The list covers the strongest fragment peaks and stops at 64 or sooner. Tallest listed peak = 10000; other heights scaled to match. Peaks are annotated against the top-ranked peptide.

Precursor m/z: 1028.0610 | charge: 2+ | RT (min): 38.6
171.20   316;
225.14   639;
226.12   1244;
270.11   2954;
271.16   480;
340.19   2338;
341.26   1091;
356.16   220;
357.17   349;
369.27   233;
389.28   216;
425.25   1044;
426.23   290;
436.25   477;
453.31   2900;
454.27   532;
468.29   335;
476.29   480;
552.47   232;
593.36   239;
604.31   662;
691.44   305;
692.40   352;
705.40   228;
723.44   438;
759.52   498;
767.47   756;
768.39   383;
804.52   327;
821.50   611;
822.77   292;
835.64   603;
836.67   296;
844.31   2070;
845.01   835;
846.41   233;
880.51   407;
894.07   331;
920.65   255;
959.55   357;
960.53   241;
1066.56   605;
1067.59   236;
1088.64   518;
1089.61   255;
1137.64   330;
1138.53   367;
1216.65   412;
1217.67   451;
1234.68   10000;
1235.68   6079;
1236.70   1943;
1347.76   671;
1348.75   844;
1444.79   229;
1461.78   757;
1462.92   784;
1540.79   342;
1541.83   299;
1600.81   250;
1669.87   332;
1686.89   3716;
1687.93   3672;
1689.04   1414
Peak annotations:
389.28	y(3)
476.29	y(4)
604.31	y(5)
767.47	y(6)
880.51	y(7)
1066.56	y(9)
1137.64	y(10)
1234.68	y(11)
1347.76	y(12)
1461.78	y(13)
1686.89	y(15)
844.31	y(15)^2
171.20	b(2)
270.11	b(3)
369.27	b(4)
821.50	b(8)
1216.65	y(11)-H2O
1217.67	y(11)-NH3
1444.79	y(13)-NH3
1669.87	y(15)-NH3
691.44	b(7)-NH3
804.52	b(8)-NH3
768.39	y(6) isotope
1067.59	y(9) isotope
1235.68	y(11) isotope
1462.92	y(13) isotope
1687.93	y(15) isotope
Likeliest peptide: LGVVPQNIPAGEIYQSLEK
Confidence in the match: 99%
Not ruled out: -
Modifications: none
Molecular formula: C93H151N23O29
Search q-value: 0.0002
Precursor neutral mass: 2054.107 Da
Residues the ladder does not order: L1-G2, P5-Q6, G11-E12, L17-K19

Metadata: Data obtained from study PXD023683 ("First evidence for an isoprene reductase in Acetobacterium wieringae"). The sample: organism: enrichment culture (Acetobacterium wieringae and Comamonas sp.); material: cells; medium: H2/bicarbonate minimal medium; treatment: no isoprene; time: 10 days. The protease here was trypsin. Tandem mass spectra were obtained on Orbitrap Fusion Lumos by means of HCD fragmentation. Fragments were measured at unit resolution, so match them within 0.5 m/z.